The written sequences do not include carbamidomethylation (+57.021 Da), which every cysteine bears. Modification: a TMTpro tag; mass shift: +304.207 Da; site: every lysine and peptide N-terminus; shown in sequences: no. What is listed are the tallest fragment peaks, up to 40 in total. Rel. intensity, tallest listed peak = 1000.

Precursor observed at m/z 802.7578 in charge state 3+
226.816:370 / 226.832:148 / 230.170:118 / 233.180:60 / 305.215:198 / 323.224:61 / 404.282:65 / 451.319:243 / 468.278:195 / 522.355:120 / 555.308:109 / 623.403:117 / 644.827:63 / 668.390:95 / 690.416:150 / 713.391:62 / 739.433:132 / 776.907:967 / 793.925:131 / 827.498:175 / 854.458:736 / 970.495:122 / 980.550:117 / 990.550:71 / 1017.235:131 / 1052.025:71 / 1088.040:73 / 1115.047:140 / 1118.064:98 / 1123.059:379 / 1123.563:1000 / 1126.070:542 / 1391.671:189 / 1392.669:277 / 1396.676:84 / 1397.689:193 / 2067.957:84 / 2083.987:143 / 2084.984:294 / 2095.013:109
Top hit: YSLADYRDQYGFTAK
ID confidence: 99%
Mods: only the fixed ones
Elemental formula: C98[13C]14H166N22[15N]4O32
Calculated mass: 2405.2513 Da
Precursor error: +0.1 ppm
Intensity explained: 38%
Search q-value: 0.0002
Source protein: Aspartate carbamoyltransferase (pyrB, Q6MPJ8)
Assignments: {"y1": 451.32, "y2": 522.36, "y3": 623.40, "y5": 827.50, "y6": 990.55, "y10++": 776.91, "b1": 468.28, "b2": 555.31, "b3": 668.39, "b4": 739.43, "b5": 854.46, "b8++": 644.83, "whole tag": 305.22}

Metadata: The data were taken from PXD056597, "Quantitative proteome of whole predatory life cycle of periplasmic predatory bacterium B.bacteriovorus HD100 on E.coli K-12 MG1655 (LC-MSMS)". Organism of origin: Bdellovibrio bacteriovorus HD100. Conditions of this sample: strain: HD100 and K-12 MG1655; material: cell pellet; genotype: wild type; medium: Ca/HEPES buffer. Digestion: trypsin. Instrument: Orbitrap Fusion Lumos.